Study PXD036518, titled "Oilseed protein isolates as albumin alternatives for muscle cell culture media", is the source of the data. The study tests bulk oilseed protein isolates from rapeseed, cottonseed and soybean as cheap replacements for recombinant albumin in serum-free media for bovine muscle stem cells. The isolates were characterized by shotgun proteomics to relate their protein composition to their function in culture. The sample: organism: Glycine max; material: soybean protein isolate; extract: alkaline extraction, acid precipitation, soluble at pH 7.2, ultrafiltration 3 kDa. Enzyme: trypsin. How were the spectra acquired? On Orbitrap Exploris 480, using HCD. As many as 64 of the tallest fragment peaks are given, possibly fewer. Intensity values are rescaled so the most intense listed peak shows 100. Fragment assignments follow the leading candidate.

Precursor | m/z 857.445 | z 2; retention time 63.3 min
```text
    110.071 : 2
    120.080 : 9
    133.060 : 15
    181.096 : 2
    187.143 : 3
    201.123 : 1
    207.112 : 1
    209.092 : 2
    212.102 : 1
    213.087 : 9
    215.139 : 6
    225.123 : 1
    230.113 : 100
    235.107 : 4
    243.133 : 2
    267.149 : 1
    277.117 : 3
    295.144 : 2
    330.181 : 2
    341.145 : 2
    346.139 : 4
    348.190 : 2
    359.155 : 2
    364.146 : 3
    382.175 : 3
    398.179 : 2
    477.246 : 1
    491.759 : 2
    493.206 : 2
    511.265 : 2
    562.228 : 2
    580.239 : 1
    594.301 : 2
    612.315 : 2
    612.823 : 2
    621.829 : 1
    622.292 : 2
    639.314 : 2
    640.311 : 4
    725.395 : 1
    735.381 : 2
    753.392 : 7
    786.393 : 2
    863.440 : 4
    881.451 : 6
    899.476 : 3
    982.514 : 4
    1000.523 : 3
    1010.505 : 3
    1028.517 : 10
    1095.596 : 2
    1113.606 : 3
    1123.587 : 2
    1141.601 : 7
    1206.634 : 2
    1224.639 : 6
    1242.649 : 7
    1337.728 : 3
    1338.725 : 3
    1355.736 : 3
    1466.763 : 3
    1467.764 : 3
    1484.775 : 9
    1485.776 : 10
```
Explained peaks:
* 133.060 = y1
* 230.113 = y2
* 359.155 = y3
* 243.133 = b2
* 640.311 = b5
* 753.392 = b6
* 881.451 = b7
* 1028.517 = b8
* 1141.601 = b9
* 1242.649 = b10
* 621.829 = b10²⁺
* 1355.736 = b11
* 1484.775 = b12
* 212.102 = y2-H2O
* 213.087 = y2-NH3
* 341.145 = y3-H2O
* 225.123 = b2-H2O
* 622.292 = b5-H2O
* 735.381 = b6-H2O
* 863.440 = b7-H2O
* 1010.505 = b8-H2O
* 1123.587 = b9-H2O
* 1224.639 = b10-H2O
* 612.823 = b10-H2O²⁺
* 1337.728 = b11-H2O
* 1466.763 = b12-H2O
* 215.139 = a2
* 612.315 = a5
* 725.395 = a6
* 1000.523 = a8
* 1113.606 = a9
* 398.179 = internal-PYH
* 511.265 = internal-LPYH
* 786.393 = internal-PYHLQF
* 110.071 = immonium H
* 120.080 = immonium F
* 1338.725 = b11-H2O 13C
* 1467.764 = b12-H2O 13C
* 1485.776 = b12 13C
Matches:
  ELPYHLQFITLEPN - very high
Formula: C81H120N18O23; Calculated monoisotopic mass: 1712.8774 Da; Matched intensity: 82%; Measured neutral mass: 1712.875 Da; Peptide ends: one end was not made by the enzyme; Order taken from the database: E1-L2, P3-H5